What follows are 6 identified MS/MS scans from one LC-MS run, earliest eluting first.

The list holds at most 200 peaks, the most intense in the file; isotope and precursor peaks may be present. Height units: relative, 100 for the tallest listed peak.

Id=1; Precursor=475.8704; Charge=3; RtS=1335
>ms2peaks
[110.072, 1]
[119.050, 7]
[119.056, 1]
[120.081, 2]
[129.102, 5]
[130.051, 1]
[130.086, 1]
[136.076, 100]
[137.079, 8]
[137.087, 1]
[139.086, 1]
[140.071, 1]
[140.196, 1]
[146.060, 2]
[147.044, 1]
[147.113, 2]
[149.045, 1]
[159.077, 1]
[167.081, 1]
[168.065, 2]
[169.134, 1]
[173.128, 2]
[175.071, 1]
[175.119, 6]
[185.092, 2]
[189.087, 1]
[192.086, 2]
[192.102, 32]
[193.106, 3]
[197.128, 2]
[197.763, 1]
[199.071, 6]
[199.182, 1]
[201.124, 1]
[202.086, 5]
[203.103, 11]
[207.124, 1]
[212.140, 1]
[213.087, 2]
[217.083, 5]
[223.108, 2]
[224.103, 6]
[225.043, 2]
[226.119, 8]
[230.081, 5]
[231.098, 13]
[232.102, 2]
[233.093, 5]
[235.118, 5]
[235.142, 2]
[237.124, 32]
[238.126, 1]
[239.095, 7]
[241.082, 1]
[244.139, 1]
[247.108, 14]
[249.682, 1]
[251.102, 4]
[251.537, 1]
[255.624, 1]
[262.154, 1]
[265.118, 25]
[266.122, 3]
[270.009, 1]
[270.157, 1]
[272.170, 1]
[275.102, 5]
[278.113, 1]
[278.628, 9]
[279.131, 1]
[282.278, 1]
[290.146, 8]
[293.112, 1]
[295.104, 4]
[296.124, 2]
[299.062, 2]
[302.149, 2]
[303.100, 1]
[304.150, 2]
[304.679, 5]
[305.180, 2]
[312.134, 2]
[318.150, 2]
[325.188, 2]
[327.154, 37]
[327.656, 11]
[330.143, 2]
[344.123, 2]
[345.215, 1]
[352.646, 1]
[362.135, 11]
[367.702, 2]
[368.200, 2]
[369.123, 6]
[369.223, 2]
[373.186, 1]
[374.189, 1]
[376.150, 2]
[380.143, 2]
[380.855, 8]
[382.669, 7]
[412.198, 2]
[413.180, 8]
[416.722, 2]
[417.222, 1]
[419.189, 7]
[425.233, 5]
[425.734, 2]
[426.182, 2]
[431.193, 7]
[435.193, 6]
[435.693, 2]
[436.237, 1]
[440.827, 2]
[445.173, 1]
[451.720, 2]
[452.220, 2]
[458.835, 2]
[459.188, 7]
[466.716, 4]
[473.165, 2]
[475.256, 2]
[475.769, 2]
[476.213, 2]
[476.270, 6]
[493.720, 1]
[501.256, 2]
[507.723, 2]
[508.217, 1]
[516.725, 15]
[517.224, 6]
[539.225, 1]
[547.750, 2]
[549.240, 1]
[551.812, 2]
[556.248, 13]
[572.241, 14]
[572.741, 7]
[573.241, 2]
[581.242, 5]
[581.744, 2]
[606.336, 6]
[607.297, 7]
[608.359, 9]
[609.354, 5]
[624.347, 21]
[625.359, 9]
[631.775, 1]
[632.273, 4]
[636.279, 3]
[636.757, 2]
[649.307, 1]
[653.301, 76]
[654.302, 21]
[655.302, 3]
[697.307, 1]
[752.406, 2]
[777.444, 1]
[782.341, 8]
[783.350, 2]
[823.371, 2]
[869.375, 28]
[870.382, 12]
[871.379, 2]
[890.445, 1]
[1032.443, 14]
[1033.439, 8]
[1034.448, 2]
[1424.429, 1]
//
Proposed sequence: YTEYN[Deamidated]EPHESR
Assignment confidence: 90%
Lower-ranked matches: n/a
Monoisotopic mass: 1424.5844 Da | Error: +3.5 ppm | Explained intensity: 36% | Cleavages seen: 6 of 10
Interpreted peaks: 136.076 -> imm(Y); 237.124 -> a2; 869.375 -> y7; 265.118 -> b2; 516.725 -> y8 2+; 1032.443 -> y8; 247.108 -> b2-H2O; 572.241 -> y9-H2O 2+; 870.382 -> y7 iso1; 1033.439 -> y8 iso1; 137.079 -> imm(Y) iso1; 607.297 -> y5-H2O; 572.741 -> y9-H2O 2+ iso1; 435.193 -> y7 2+; 517.224 -> y8 2+ iso1; 175.119 -> y1; 581.242 -> y9 2+; 266.122 -> b2 iso1; 871.379 -> y7 iso2; 573.241 -> y9-H2O 2+ iso2; 581.744 -> y9 2+ iso1; 376.150 -> b3-H2O; 304.150 -> y5-H2O 2+; 435.693 -> y7 2+ iso1; 426.182 -> y7-H2O 2+; 507.723 -> y8-H2O 2+; 1034.448 -> y8 iso2; 244.139 -> y2-H2O; 373.186 -> y3-H2O; 110.072 -> imm(H); 238.126 -> a2 iso1; 631.775 -> y10 2+; 508.217 -> y8-NH3 2+; 262.154 -> y2; 255.624 -> y4-H2O 2+

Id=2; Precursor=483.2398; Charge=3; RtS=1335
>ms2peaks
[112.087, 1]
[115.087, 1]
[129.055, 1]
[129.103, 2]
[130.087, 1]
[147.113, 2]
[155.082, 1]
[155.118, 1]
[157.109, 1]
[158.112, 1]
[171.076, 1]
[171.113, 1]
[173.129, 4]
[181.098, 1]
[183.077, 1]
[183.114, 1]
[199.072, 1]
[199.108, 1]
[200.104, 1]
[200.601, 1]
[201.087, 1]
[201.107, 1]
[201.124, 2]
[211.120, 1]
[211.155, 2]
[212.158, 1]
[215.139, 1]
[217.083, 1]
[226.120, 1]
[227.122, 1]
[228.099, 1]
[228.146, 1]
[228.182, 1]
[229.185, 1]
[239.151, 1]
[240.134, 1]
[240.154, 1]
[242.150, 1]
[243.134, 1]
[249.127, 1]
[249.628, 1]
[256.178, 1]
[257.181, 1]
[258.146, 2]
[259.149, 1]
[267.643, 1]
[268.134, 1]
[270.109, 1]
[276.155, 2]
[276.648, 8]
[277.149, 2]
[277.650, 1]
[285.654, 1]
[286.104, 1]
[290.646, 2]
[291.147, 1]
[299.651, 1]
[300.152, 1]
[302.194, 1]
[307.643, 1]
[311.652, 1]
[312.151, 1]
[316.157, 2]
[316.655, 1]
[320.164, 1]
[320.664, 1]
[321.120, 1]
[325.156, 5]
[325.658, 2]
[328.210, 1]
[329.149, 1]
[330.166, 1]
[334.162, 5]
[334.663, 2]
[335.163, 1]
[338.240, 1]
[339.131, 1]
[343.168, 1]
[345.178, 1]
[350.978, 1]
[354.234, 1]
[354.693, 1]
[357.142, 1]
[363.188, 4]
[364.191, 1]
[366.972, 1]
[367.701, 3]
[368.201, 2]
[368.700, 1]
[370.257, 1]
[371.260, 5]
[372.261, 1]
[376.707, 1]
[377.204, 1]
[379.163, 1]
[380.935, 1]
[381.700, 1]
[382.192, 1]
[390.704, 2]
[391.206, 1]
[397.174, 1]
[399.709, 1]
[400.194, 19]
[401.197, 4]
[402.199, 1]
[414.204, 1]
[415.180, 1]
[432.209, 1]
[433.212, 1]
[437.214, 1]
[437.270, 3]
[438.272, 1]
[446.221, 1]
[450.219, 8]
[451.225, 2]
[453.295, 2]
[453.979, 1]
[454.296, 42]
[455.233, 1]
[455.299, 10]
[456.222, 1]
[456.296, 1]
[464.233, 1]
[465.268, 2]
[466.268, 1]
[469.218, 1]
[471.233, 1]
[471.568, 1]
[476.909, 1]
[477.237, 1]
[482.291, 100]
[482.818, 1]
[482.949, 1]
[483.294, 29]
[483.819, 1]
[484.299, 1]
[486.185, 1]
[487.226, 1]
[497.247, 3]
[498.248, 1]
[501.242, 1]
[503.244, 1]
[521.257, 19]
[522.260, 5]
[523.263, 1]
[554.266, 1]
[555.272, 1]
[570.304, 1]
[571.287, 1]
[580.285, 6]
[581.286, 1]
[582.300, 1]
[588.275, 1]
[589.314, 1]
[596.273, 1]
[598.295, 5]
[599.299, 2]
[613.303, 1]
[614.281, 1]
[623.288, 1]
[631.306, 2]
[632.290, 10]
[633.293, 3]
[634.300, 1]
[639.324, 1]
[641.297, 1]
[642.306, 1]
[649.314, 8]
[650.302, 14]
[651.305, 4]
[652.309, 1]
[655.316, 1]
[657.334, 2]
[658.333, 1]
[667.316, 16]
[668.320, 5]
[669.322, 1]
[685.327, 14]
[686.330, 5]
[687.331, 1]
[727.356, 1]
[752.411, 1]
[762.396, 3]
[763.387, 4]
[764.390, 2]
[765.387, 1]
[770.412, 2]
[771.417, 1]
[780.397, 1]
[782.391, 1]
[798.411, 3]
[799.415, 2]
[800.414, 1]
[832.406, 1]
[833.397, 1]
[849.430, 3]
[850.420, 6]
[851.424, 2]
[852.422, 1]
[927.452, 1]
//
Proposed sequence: ARGDPTSLQ[Deamidated]ASSEK
Assignment confidence: 90%
Lower-ranked matches: ARGDPTSLQASSEK as its M+1 isotope, 10%
A deamidated peptide is hard to tell from a heavier isotope of the unmodified one.
Monoisotopic mass: 1446.6951 Da | Error: +1.7 ppm | Explained intensity: 44% | Cleavages seen: 11 of 13 | Protein: Myocyte-specific enhancer factor 2B (MEF2B, Q02080)
Interpreted peaks (best match): 400.194 -> b4; 521.257 -> y5; 667.316 -> b7-H2O; 650.302 -> y6; 685.327 -> b7; 632.290 -> y6-H2O; 450.219 -> y4; 850.420 -> y8; 580.285 -> b6-H2O; 334.162 -> b7-H2O 2+; 668.320 -> b7-H2O iso1; 686.330 -> b7 iso1; 598.295 -> b6; 522.260 -> y5 iso1; 651.305 -> y6 iso1; 173.129 -> internal SL-CO; 763.387 -> y7; 363.188 -> y3; 401.197 -> b4 iso1; 798.411 -> b8; 633.293 -> y6-H2O iso1; 497.247 -> b5; 147.113 -> y1; 290.646 -> b6-H2O 2+; 276.155 -> y2; 129.103 -> y1-H2O; 770.412 -> a8; 258.146 -> y2-H2O; 851.424 -> y8 iso1; 334.663 -> b7-H2O 2+ iso1; 451.225 -> y4 iso1; 657.334 -> a7; 764.390 -> y7 iso1; 201.124 -> internal SL; 799.415 -> b8 iso1; 599.299 -> b6 iso1; 390.704 -> b8-H2O 2+; 669.322 -> b7-H2O iso2; 581.286 -> b6-H2O iso1; 570.304 -> a6; 832.406 -> y8-H2O; 382.192 -> y7 2+; 130.087 -> y1-NH3; 299.651 -> b6 2+; 200.601 -> b4 2+; 243.134 -> internal LQ[Deamidated]; 503.244 -> y5-H2O; 523.263 -> y5 iso2; 181.098 -> internal PT-H2O; 171.113 -> internal PT-CO; 364.191 -> y3 iso1; 432.209 -> y4-H2O; 211.120 -> b2-NH3; 652.309 -> y6 iso2; 199.072 -> internal SE-H2O; 771.417 -> a8 iso1; 215.139 -> internal LQ[Deamidated]-CO; 498.248 -> b5 iso1; 687.331 -> b7 iso2; 477.237 -> p-H2O 3+; 249.127 -> b5 2+; 852.422 -> y8 iso2; 345.178 -> y3-H2O; 402.199 -> b4 iso2; 291.147 -> b6-H2O 2+ iso1; 399.709 -> b8 2+; 270.109 -> internal GDP; 199.108 -> internal PT; 833.397 -> y8-NH3; 112.087 -> imm(R-NH3); 217.083 -> internal SE; 391.206 -> b8-H2O 2+ iso1; 259.149 -> y2-H2O iso1; 634.300 -> y6-H2O iso2; 300.152 -> b6 2+ iso1; 927.452 -> b9; 330.166 -> internal SLQ[Deamidated]; 228.146 -> b2; 765.387 -> y7 iso2; 800.414 -> b8 iso2; 464.233 -> b9 2+; 658.333 -> a7 iso1; 201.087 -> internal Q[Deamidated]A; 343.168 -> b7 2+; 183.114 -> internal SL-H2O; 780.397 -> b8-H2O; 249.628 -> b5 2+ iso1; 335.163 -> b7-H2O 2+ iso2; 433.212 -> y4-H2O iso1

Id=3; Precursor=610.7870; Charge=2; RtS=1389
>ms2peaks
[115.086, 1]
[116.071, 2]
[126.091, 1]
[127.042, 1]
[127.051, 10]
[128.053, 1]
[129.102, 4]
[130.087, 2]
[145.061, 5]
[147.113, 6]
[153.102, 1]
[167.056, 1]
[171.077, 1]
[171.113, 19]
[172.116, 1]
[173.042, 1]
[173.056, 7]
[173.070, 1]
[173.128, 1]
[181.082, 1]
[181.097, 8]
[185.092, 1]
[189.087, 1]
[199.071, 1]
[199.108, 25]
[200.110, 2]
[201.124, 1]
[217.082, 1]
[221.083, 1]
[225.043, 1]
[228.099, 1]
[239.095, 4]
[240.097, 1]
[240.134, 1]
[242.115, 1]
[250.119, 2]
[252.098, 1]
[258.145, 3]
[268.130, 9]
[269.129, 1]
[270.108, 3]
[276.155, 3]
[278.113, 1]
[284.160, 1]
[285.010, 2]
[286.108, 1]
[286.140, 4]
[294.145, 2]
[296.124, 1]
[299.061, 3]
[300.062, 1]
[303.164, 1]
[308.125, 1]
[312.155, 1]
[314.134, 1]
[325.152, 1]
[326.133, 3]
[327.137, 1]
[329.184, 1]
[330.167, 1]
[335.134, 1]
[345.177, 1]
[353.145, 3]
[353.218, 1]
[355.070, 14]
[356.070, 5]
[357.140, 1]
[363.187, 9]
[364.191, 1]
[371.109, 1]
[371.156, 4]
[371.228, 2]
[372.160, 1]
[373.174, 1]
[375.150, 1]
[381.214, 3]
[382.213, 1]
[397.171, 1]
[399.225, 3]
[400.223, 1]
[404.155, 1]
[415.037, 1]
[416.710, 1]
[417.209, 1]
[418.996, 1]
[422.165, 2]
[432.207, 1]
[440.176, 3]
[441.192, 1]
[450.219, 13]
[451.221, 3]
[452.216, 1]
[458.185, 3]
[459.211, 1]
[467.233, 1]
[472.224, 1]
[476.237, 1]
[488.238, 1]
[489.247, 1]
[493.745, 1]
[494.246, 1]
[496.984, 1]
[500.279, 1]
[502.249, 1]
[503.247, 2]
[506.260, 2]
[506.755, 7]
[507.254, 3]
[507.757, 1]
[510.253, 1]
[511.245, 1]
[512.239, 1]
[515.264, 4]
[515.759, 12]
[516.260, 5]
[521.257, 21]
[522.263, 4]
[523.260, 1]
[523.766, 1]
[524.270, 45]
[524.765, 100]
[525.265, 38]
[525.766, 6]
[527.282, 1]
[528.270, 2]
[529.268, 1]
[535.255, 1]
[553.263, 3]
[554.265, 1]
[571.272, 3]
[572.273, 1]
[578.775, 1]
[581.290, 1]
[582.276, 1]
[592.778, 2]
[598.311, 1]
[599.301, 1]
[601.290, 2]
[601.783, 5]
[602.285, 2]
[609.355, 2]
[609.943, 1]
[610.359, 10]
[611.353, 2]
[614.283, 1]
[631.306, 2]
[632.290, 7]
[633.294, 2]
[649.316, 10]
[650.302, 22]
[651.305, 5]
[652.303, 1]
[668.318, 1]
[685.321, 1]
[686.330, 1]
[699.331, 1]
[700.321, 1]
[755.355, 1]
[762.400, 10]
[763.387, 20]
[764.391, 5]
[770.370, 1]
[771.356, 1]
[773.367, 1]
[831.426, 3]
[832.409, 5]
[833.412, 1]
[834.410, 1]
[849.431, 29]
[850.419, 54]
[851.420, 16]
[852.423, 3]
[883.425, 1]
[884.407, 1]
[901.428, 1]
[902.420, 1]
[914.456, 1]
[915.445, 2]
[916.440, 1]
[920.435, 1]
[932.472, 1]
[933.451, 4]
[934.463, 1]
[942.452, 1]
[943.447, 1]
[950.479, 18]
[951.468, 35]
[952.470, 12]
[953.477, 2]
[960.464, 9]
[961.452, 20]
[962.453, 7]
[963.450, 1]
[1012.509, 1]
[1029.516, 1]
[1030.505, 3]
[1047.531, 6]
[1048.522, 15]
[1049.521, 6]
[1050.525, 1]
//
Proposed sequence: GDPTSLQ[Deamidated]ASSEK
Assignment confidence: 98%
Lower-ranked matches: n/a
Monoisotopic mass: 1219.5568 Da | Error: +2.1 ppm | Explained intensity: 66% | Cleavages seen: 11 of 11 | Protein: Myocyte-specific enhancer factor 2B (MEF2B, Q02080)
Interpreted peaks: 524.765 -> y10 2+; 850.419 -> y8; 525.265 -> y10 2+ iso1; 951.468 -> y9; 199.108 -> internal PT; 650.302 -> y6; 521.257 -> y5; 763.387 -> y7; 171.113 -> internal PT-CO; 851.420 -> y8 iso1; 1048.522 -> y10; 450.219 -> y4; 515.759 -> y10-H2O 2+; 952.470 -> y9 iso1; 363.187 -> y3; 268.130 -> internal PTS-H2O; 181.097 -> internal PT-H2O; 173.056 -> b2; 632.290 -> y6-H2O; 525.766 -> y10 2+ iso2; 1049.521 -> y10 iso1; 147.113 -> y1; 832.409 -> y8-H2O; 651.305 -> y6 iso1; 764.391 -> y7 iso1; 516.260 -> y10-H2O 2+ iso1; 601.783 -> p-H2O 2+; 145.061 -> a2; 522.263 -> y5 iso1; 933.451 -> y9-H2O; 286.140 -> internal PTS; 371.156 -> b4; 129.102 -> y1-H2O; 571.272 -> b6; 1030.505 -> y10-H2O; 458.185 -> b5; 852.423 -> y8 iso2; 553.263 -> b6-H2O; 440.176 -> b5-H2O; 353.145 -> b4-H2O; 451.221 -> y4 iso1; 276.155 -> y2; 258.145 -> y2-H2O; 270.108 -> b3; 399.225 -> internal PTSL; 130.087 -> y1-NH3; 602.285 -> p-H2O 2+ iso1; 953.477 -> y9 iso2; 528.270 -> internal PTSLQ[Deamidated]; 633.294 -> y6-H2O iso1; 200.110 -> internal PT iso1; 503.247 -> y5-H2O; 467.233 -> y9-H2O 2+; 416.710 -> y8-H2O 2+; 172.116 -> internal PT-CO iso1; 201.124 -> internal SL; 833.412 -> y8-H2O iso1; 432.207 -> y4-H2O; 599.301 -> internal PTSLQ[Deamidated]A; 1050.525 -> y10 iso2; 171.077 -> internal TS-H2O; 582.276 -> y11 2+; 476.237 -> y9 2+; 345.177 -> y3-H2O; 173.128 -> internal SL-CO; 252.098 -> b3-H2O; 199.071 -> internal SE-H2O; 554.265 -> b6-H2O iso1; 700.321 -> b7; 572.273 -> b6 iso1; 312.155 -> internal SLQ[Deamidated]-H2O; 652.303 -> y6 iso2; 372.160 -> b4 iso1; 771.356 -> b8; 296.124 -> internal DPT-H2O; 330.167 -> internal SLQ[Deamidated]; 189.087 -> internal TS; 364.191 -> y3 iso1; 417.209 -> y8-H2O 2+ iso1; 834.410 -> y8-H2O iso2; 242.115 -> a3; 217.082 -> internal SE; 529.268 -> internal PTSLQ[Deamidated] iso1; 375.150 -> internal Q[Deamidated]ASS; 314.134 -> internal DPT

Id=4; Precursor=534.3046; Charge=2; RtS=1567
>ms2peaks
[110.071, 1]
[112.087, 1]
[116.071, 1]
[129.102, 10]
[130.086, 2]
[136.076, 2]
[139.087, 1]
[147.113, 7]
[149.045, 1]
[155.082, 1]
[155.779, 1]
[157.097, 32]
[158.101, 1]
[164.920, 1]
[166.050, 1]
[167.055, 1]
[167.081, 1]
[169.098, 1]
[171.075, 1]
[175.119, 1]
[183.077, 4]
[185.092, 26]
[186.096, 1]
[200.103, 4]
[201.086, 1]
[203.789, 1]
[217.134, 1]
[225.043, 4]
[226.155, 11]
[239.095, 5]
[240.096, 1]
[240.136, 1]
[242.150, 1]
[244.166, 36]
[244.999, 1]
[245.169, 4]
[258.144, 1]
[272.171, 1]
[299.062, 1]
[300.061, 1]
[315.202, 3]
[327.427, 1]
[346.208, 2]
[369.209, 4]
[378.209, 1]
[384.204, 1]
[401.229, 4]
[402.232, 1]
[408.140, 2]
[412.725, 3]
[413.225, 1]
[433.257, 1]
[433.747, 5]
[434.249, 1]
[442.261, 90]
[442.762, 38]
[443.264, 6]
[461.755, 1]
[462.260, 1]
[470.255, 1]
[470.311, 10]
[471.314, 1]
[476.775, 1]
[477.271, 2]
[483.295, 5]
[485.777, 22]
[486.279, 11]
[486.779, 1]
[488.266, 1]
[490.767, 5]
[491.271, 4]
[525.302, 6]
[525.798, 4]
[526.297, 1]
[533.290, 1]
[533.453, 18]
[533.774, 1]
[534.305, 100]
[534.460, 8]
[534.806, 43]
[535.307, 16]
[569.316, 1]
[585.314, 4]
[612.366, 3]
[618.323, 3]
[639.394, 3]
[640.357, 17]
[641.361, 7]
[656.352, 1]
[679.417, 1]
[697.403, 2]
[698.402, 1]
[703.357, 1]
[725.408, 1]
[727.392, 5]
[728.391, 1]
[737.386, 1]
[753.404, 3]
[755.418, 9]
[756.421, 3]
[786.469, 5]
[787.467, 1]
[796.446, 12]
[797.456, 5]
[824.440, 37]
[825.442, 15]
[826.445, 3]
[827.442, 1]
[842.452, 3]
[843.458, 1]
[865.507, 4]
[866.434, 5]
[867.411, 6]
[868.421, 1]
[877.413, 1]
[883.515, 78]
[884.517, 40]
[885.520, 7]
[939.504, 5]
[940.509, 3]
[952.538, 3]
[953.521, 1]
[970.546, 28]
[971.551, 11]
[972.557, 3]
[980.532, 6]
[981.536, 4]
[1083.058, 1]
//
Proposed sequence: PSPFRPAAPK
Assignment confidence: 99%
Lower-ranked matches: n/a
Monoisotopic mass: 1066.5924 Da | Error: +2.1 ppm | Explained intensity: 82% | Cleavages seen: 8 of 9 | Protein: Myocyte-specific enhancer factor 2B (MEF2B, Q02080)
Interpreted peaks: 534.305 -> p 2+; 442.261 -> y8 2+; 883.515 -> y8; 534.806 -> p 2+ iso1; 884.517 -> y8 iso1; 442.762 -> y8 2+ iso1; 824.440 -> b8; 244.166 -> y2; 157.097 -> a2; 970.546 -> y9; 185.092 -> b2; 485.777 -> y9 2+; 640.357 -> internal PFRPAA; 535.307 -> p 2+ iso2; 825.442 -> b8 iso1; 796.446 -> a8; 486.279 -> y9 2+ iso1; 971.551 -> y9 iso1; 226.155 -> y2-H2O; 129.102 -> y1-H2O; 641.361 -> internal PFRPAA iso1; 147.113 -> y1; 885.520 -> y8 iso2; 525.302 -> p-H2O 2+; 443.264 -> y8 2+ iso2; 483.295 -> y5; 433.747 -> y8-NH3 2+; 797.456 -> a8 iso1; 786.469 -> y7; 369.209 -> y4-NH3; 585.314 -> b5; 245.169 -> y2 iso1; 401.229 -> internal PFR; 315.202 -> y3; 412.725 -> b8 2+; 639.394 -> y6; 826.445 -> b8 iso2; 972.557 -> y9 iso2; 952.538 -> y9-H2O; 753.404 -> b7; 130.086 -> y1-NH3; 486.779 -> y9 2+ iso2; 953.521 -> y9-NH3; 167.081 -> b2-H2O; 787.467 -> y7 iso1; 476.775 -> y9-H2O 2+; 725.408 -> a7; 434.249 -> y8-NH3 2+ iso1; 569.316 -> internal PFRPA; 240.136 -> internal PAA; 186.096 -> b2 iso1; 827.442 -> b8 iso3; 413.225 -> b8 2+ iso1; 169.098 -> internal PA; 402.232 -> internal PFR iso1; 242.150 -> y5 2+; 158.101 -> a2 iso1; 112.087 -> imm(R-NH3)

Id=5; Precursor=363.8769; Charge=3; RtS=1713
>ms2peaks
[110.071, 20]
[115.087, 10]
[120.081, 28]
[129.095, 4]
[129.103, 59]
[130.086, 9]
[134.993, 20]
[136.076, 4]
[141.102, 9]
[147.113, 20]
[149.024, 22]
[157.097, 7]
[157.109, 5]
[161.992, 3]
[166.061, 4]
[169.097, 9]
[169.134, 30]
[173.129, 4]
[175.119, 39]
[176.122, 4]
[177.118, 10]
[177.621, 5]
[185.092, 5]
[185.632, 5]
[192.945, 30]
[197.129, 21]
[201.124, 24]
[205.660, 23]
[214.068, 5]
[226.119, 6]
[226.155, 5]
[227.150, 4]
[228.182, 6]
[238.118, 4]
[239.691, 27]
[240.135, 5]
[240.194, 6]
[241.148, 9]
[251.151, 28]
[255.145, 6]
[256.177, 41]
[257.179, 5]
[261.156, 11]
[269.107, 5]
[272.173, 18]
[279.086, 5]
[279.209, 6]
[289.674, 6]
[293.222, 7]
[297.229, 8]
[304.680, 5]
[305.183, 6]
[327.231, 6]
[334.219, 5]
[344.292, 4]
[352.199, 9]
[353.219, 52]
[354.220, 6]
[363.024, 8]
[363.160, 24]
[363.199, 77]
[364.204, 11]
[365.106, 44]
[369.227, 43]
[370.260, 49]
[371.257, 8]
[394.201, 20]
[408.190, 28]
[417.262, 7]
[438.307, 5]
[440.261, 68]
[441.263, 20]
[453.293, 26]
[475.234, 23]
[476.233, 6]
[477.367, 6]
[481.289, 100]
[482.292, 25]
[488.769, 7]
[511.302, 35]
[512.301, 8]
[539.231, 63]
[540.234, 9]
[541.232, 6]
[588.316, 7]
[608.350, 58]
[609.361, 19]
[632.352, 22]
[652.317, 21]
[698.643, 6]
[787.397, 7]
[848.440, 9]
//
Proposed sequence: RVPQPAAPPR as its M+1 isotope
Assignment confidence: 85%
Lower-ranked matches: n/a
Monoisotopic mass: 1087.6251 Da | Explained intensity: 38% | Cleavages seen: 8 of 9 | Protein: Myocyte-specific enhancer factor 2B (MEF2B, Q02080)
Interpreted peaks: 481.289 -> b4; 440.261 -> y4; 608.350 -> y6; 369.227 -> y3; 256.177 -> b2; 175.119 -> y1; 511.302 -> y5; 120.081 -> b2-NH3 2+; 453.293 -> a4; 482.292 -> b4 iso1; 632.352 -> b6-NH3; 441.263 -> y4 iso1; 272.173 -> y2; 177.118 -> b3 2+; 352.199 -> y3-NH3; 241.148 -> b4 2+; 512.301 -> y5 iso1; 305.183 -> y6 2+ iso1; 255.145 -> y2-NH3; 228.182 -> a2; 289.674 -> b5 2+; 304.680 -> y6 2+; 177.621 -> b3 2+ iso1; 240.135 -> internal PAA; 257.179 -> b2 iso1; 157.109 -> y1-H2O; 176.122 -> y1 iso1

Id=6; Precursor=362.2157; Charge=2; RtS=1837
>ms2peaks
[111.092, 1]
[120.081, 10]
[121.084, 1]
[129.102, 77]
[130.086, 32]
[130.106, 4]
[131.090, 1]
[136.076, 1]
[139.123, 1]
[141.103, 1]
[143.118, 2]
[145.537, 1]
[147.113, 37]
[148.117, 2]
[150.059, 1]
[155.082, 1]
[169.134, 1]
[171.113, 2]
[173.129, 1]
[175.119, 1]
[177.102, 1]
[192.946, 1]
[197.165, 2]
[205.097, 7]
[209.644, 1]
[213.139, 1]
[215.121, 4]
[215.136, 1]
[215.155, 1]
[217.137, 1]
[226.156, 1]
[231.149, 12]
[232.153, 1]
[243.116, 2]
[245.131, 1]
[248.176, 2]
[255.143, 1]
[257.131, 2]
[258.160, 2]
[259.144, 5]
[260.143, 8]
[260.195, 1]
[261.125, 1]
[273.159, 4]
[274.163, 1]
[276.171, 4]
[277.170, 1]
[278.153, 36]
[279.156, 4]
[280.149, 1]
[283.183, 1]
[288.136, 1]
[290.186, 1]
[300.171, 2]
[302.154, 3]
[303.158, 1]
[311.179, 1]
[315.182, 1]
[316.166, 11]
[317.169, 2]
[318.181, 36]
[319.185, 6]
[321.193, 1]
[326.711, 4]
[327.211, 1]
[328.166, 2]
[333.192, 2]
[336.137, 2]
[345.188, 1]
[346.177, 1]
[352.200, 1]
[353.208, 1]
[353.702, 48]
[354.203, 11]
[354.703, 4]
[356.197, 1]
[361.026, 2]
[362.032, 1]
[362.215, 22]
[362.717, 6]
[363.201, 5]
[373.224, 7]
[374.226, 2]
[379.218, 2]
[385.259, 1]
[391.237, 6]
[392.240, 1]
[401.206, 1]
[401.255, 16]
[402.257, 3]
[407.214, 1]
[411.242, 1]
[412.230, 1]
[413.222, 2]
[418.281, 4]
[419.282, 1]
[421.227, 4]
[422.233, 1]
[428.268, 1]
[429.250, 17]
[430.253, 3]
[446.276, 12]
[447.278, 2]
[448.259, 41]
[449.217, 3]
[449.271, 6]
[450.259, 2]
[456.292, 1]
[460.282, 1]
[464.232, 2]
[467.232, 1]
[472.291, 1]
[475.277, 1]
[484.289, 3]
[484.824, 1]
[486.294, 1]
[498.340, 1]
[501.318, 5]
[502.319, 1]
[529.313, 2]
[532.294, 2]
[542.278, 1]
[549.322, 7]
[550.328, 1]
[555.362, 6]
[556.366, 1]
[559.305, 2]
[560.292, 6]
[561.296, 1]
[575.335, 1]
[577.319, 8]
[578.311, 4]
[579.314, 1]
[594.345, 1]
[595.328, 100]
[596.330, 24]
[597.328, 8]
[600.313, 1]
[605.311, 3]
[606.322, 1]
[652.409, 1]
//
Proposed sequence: KFGLMK
Assignment confidence: 99%
Lower-ranked matches: n/a
Monoisotopic mass: 722.4149 Da | Error: +2.7 ppm | Explained intensity: 82% | Cleavages seen: 5 of 5
Interpreted peaks: 595.328 -> y5; 129.102 -> y1-H2O; 353.702 -> p-NH3 2+; 448.259 -> y4; 147.113 -> y1; 318.181 -> internal FGL; 278.153 -> y2; 130.086 -> y1-NH3; 596.330 -> y5 iso1; 362.215 -> p 2+; 429.250 -> b4-NH3; 446.276 -> b4; 316.166 -> b3-NH3; 354.203 -> p-NH3 2+ iso1; 120.081 -> imm(F); 577.319 -> b5; 260.143 -> y2-H2O; 597.328 -> y5 iso2; 205.097 -> internal FG; 549.322 -> a5; 373.224 -> y3-H2O; 391.237 -> y3; 319.185 -> internal FGL iso1; 362.717 -> p 2+ iso1; 560.292 -> b5-NH3; 259.144 -> b2-NH3; 279.156 -> y2 iso1; 130.106 -> y1-H2O iso1; 418.281 -> a4; 354.703 -> p-NH3 2+ iso2; 276.171 -> b2; 430.253 -> b4-NH3 iso1; 302.154 -> internal GLM; 148.117 -> y1 iso1; 333.192 -> b3; 447.278 -> b4 iso1; 258.160 -> b2-H2O; 248.176 -> a2; 171.113 -> internal GL; 317.169 -> b3-NH3 iso1; 559.305 -> b5-H2O; 143.118 -> internal GL-CO; 374.226 -> y3-H2O iso1; 131.090 -> y1-NH3 iso1; 217.137 -> internal LM-CO; 561.296 -> b5-NH3 iso1; 550.328 -> a5 iso1; 261.125 -> y2-NH3; 392.240 -> y3 iso1; 353.208 -> p-H2O 2+; 315.182 -> b3-H2O; 303.158 -> internal GLM iso1; 419.282 -> a4 iso1; 428.268 -> b4-H2O; 121.084 -> imm(F) iso1; 177.102 -> internal FG-CO; 245.131 -> internal LM

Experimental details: Sample origin: Homo sapiens. Proteins were subjected to digestion with trypsin. The data were collected using HCD fragmentation.